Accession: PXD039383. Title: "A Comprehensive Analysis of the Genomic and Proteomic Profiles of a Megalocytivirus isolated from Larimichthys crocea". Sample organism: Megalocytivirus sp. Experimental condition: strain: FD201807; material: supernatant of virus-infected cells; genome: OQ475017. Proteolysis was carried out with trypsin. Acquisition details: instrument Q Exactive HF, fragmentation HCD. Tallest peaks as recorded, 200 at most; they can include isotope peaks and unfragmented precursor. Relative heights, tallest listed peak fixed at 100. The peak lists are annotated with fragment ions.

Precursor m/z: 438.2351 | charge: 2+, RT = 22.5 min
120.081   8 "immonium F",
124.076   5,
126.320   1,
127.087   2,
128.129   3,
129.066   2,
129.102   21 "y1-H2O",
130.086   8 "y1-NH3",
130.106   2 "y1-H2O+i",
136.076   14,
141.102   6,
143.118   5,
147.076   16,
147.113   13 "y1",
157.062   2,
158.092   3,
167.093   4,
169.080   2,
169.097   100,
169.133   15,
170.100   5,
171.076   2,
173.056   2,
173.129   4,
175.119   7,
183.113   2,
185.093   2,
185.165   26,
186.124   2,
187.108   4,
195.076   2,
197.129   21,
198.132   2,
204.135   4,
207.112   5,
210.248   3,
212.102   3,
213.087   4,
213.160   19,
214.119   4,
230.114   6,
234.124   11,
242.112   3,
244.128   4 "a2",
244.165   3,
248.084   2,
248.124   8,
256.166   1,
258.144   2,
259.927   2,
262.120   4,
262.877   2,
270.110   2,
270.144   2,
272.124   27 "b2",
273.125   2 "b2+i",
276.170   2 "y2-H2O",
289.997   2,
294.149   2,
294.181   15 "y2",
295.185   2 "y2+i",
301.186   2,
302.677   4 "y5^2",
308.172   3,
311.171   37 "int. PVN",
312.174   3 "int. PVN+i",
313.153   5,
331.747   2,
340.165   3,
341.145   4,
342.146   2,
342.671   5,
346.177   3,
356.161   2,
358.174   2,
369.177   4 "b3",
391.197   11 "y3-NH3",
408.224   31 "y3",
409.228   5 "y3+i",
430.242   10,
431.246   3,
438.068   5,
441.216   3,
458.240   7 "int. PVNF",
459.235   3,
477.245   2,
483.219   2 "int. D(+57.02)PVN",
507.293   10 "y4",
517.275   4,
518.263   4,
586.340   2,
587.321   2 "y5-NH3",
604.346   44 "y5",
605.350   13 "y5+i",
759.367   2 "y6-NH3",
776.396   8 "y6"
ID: VD(+57.02)PVNFK [90%]
Formula: C40H62N10O12; Theoretical neutral mass: 874.4549 Da; Error: +0.9 ppm; Cleavages seen: 6 of 6; Neutral mass: 874.456 Da; Order not shown by the fragments: none